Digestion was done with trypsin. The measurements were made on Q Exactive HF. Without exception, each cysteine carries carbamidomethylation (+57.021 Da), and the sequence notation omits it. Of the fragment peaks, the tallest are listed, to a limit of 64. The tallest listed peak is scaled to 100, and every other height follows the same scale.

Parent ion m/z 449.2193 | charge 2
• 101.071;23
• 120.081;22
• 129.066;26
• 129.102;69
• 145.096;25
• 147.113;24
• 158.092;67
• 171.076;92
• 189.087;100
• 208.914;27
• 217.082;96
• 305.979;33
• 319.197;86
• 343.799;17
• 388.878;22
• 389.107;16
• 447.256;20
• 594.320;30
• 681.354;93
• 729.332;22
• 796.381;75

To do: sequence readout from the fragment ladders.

With m/z 449.2193 and charge 2+, the precursor has a neutral mass of 896.424 Da.

y-ion ladder, read starting at the C-terminus, from H2O plus a proton (19.018):
y1 147.113: +128.095 = K
y3 319.197: +172.084 = a gap that could be A + T
y4 447.256: +128.059 = Q
y5 594.320: +147.064 = F
y6 681.354: +87.034 = S
y7 796.381: +115.027 = D
From the last y ion up to MH+: 101.05 = T

From these steps alone: TDSFQ[gap 172.084]K.

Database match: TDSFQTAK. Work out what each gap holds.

172.084 = TA (calculated 172.085)
The whole peptide comes to 896.424 Da, against 896.424 measured.

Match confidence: 99%
Interpreted peaks:
* 101.071 = imm Q
* 120.081 = imm F
* 129.102 = y1-H2O
* 147.113 = y1
* 189.087 = a2
* 217.082 = b2
* 319.197 = y3
* 447.256 = y4
* 594.320 = y5
* 681.354 = y6
* 796.381 = y7